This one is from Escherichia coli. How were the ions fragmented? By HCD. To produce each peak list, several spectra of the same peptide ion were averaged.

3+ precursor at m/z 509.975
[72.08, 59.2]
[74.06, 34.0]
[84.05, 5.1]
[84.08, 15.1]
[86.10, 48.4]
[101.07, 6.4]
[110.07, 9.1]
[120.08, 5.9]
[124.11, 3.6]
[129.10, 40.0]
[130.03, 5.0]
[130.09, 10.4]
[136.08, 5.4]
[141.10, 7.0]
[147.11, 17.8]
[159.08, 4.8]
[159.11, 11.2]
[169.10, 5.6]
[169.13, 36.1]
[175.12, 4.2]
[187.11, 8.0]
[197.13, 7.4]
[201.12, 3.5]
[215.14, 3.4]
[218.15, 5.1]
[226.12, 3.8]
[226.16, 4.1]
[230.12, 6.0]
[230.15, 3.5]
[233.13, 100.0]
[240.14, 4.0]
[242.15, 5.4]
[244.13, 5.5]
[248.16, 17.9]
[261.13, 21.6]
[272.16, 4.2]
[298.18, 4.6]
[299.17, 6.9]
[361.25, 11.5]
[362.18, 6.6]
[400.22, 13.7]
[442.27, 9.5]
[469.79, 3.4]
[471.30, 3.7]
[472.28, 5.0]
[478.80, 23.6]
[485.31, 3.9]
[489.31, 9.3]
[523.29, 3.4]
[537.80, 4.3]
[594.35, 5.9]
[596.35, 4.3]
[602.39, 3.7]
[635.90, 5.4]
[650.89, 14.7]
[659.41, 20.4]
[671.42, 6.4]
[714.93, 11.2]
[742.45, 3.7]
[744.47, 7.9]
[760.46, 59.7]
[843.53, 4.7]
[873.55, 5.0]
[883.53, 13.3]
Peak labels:
  72.08 imm V
  74.06 y1²⁺
  84.08 imm K-NH3
  86.10 imm L/I
  129.10 y1-H2O
  130.09 y1-NH3
  147.11 y1
  159.11 a2
  169.10 b2-H2O
  187.11 b2
  201.12 y2-NH3
  218.15 y2
  230.12 internal SAA
  230.15 a3
  240.14 b3-H2O
  400.22 internal DKVG
  442.27 b5
  635.90 y12²⁺
  671.42 y13²⁺
  714.93 y14²⁺
  744.47 y7
  843.53 y8
First choice: VSAALDKVGLLDKAK (99%)
PTMs: none
Calculated monoisotopic mass: 1526.9032 Da
Explained intensity: 41%
From protein: Cell division ATP-binding protein FtsE (ftsE, P0A9R7)
Residues the ladder does not order: A4-L5, D6-K7, G9-K13